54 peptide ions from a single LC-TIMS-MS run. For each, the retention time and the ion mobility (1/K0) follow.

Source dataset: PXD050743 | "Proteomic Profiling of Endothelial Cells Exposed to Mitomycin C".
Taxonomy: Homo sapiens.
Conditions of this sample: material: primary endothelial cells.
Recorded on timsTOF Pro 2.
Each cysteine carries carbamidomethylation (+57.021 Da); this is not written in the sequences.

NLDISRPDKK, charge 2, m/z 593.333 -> 1/K0 0.934, RT 9.1 min
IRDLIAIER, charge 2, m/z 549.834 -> 1/K0 0.891, RT 23.5 min
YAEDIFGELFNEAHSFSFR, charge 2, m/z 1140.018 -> 1/K0 1.360, RT 61.6 min
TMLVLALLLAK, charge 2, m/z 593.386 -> 1/K0 0.964, RT 63.1 min
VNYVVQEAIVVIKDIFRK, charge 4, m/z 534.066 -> 1/K0 0.827, RT 63.2 min
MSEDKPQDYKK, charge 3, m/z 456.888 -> 1/K0 0.735, RT 6.2 min
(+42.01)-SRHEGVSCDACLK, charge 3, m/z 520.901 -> 1/K0 0.785, RT 9.3 min
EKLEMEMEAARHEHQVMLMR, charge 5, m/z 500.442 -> 1/K0 0.811, RT 25.1 min
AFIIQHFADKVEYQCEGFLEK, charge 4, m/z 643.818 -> 1/K0 0.937, RT 45.9 min
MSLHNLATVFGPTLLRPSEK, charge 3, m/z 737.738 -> 1/K0 1.012, RT 50.8 min
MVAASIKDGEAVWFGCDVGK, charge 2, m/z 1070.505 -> 1/K0 1.270, RT 41.4 min
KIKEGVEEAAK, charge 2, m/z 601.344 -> 1/K0 0.933, RT 6.4 min
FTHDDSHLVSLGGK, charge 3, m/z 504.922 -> 1/K0 0.856, RT 16.1 min
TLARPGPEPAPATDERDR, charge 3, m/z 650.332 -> 1/K0 0.927, RT 10.2 min
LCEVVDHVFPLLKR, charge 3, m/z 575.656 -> 1/K0 0.856, RT 42.7 min
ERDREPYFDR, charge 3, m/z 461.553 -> 1/K0 0.755, RT 9.8 min
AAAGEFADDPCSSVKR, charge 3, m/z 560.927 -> 1/K0 0.835, RT 13.3 min
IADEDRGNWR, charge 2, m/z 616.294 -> 1/K0 0.912, RT 9.1 min
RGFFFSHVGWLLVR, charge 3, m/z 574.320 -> 1/K0 0.866, RT 53.2 min
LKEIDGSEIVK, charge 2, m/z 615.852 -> 1/K0 0.957, RT 17.0 min
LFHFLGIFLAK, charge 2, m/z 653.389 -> 1/K0 0.983, RT 58.5 min
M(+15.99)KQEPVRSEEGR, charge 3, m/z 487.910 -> 1/K0 0.823, RT 5.5 min
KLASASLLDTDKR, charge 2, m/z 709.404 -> 1/K0 1.025, RT 14.4 min
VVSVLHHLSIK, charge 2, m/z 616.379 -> 1/K0 0.944, RT 21.3 min
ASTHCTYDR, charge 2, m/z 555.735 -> 1/K0 0.871, RT 5.3 min
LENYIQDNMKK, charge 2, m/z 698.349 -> 1/K0 1.004, RT 16.1 min
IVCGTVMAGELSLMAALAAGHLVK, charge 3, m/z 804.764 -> 1/K0 1.097, RT 62.4 min
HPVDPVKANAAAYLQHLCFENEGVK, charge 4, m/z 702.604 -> 1/K0 1.001, RT 39.0 min
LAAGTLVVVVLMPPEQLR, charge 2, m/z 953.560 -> 1/K0 1.274, RT 61.3 min
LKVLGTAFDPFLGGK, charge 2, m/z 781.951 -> 1/K0 1.080, RT 50.7 min
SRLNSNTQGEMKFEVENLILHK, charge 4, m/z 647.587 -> 1/K0 0.897, RT 38.4 min
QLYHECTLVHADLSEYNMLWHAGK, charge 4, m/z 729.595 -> 1/K0 0.971, RT 43.6 min
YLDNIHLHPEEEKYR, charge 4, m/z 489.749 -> 1/K0 0.802, RT 18.4 min
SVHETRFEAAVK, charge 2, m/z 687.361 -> 1/K0 1.027, RT 9.8 min
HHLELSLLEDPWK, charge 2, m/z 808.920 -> 1/K0 1.074, RT 44.5 min
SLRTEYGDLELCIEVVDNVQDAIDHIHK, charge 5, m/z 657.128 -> 1/K0 0.896, RT 59.7 min
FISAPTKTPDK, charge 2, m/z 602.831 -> 1/K0 0.938, RT 11.8 min
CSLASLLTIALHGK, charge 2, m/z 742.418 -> 1/K0 1.080, RT 57.7 min
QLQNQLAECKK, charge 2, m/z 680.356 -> 1/K0 0.970, RT 8.8 min
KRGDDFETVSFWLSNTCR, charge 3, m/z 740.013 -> 1/K0 0.901, RT 44.0 min
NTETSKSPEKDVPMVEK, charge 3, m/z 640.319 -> 1/K0 0.917, RT 11.5 min
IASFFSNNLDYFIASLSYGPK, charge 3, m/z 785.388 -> 1/K0 1.007, RT 63.4 min
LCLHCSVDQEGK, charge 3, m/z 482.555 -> 1/K0 0.766, RT 11.9 min
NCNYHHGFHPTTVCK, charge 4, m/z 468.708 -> 1/K0 0.812, RT 7.9 min
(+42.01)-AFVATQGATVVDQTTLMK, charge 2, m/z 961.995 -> 1/K0 1.257, RT 54.1 min
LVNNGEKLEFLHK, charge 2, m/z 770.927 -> 1/K0 1.095, RT 19.9 min
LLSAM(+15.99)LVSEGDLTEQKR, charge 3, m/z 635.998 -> 1/K0 0.909, RT 35.2 min
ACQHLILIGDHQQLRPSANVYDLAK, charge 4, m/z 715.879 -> 1/K0 0.961, RT 35.3 min
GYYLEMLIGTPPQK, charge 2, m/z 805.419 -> 1/K0 1.134, RT 52.2 min
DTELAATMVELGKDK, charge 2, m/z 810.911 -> 1/K0 1.147, RT 34.7 min
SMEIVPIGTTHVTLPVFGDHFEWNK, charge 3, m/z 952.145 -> 1/K0 1.163, RT 57.9 min
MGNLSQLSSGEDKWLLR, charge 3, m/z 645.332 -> 1/K0 0.895, RT 42.1 min
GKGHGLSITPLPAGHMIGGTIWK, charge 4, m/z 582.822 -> 1/K0 0.976, RT 40.1 min
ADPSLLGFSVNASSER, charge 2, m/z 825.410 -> 1/K0 1.085, RT 41.1 min